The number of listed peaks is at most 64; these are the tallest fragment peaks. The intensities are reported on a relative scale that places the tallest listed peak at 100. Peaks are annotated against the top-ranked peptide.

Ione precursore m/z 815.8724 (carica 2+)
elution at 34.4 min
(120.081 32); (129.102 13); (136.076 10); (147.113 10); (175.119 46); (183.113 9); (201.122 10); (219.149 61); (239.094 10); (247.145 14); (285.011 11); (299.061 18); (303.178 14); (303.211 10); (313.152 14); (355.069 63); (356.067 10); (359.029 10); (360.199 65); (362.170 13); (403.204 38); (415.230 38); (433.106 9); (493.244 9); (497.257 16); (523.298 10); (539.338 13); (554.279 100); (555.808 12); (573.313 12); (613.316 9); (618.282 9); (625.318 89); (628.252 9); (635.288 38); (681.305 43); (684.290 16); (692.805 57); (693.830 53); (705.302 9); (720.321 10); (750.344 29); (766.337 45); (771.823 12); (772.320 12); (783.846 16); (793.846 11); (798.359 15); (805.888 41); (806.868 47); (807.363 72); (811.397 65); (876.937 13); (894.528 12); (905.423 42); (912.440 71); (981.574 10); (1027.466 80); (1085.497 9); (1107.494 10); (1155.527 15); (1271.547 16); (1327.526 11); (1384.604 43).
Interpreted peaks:
y1 +R	175.119
y2 +Q	303.178
y3 +G	360.199
y4 +H	497.257
y5 +G	554.279
y6 +A	625.318
y7 +W	811.397
y8 +T	912.440
y9 +D	1027.466
y10 +Q	1155.527
y11++ +N	635.288
y12 +D	1384.604
y12++	692.805
y13++ +F	766.337
b2 +VF	247.145
b3 +D	362.170
b11	1271.547
y12-NH3++	684.290
a2	219.149
precursor-H2O++	806.868
precursor-NH3++	807.363
immonium F	120.081
Possible identities:
  VFDNQDTWAGHGQR - high
Theoretical neutral mass: 1629.7284 Da
Precursor mass error: +1.1 ppm
Intensity explained: 58%
Backbone bonds with an ion: 13 of 13
Source protein: Zinc finger protein 518A (ZNF518A, Q6AHZ1)

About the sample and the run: Sample origin: Homo sapiens. Digestion: trypsin. Fragmentation by HCD.